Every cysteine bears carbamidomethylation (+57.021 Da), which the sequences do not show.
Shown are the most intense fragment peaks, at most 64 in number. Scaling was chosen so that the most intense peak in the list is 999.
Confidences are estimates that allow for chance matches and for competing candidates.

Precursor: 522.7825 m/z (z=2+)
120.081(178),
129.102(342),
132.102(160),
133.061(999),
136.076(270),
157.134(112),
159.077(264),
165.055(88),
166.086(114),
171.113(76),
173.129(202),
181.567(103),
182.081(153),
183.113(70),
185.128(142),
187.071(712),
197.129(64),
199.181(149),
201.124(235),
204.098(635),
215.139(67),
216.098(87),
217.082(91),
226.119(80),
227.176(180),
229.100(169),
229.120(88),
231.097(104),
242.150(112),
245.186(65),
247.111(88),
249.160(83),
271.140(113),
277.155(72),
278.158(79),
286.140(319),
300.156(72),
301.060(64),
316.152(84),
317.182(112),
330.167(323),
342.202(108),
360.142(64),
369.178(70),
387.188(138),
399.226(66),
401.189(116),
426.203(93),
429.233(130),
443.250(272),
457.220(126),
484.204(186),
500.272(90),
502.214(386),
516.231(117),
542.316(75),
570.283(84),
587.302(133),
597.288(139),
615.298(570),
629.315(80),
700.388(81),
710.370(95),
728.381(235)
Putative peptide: DAVTDIIIAN
Chance of being right: 99%
Could also be: none close
Modified residues: none
Formula: C45H77N11O17
Calculated monoisotopic mass: 1043.5499 Da
Mass error: +0.5 ppm
Matched intensity: 68%
Bonds covered: 8 of 9
Protein: Guanine nucleotide-binding protein G(o) subunit alpha (GNAO1, P09471)
Position in protein: 337-346
Observed mass: 1043.550 Da
Order taken from the database: D1-A2
Ions assigned:
* 133.061 = y1
* 157.134 = internal IA-CO
* 159.077 = a2
* 171.113 = internal AV
* 173.129 = internal VT-CO
* 183.113 = internal VT-H2O
* 185.128 = internal IA
* 187.071 = b2
* 199.181 = internal II-CO
* 201.124 = internal VT
* 204.098 = y2
* 217.082 = internal TD
* 227.176 = internal II
* 229.120 = internal DI
* 286.140 = b3
* 300.156 = y3-NH3
* 316.152 = internal VTD
* 317.182 = y3
* 330.167 = internal TDI
* 342.202 = internal DII
* 369.178 = b4-H2O
* 387.188 = b4
* 429.233 = internal VTDI
* 443.250 = internal TDII
* 484.204 = b5-H2O
* 502.214 = b5
* 587.302 = a6
* 597.288 = b6-H2O
* 615.298 = b6
* 700.388 = a7
* 710.370 = b7-H2O
* 728.381 = b7

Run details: The sample material stems from Homo sapiens. Enzymatic digestion was performed using chymotrypsin. The peptide ions were fragmented by HCD; the mass spectrometer was Orbitrap Eclipse.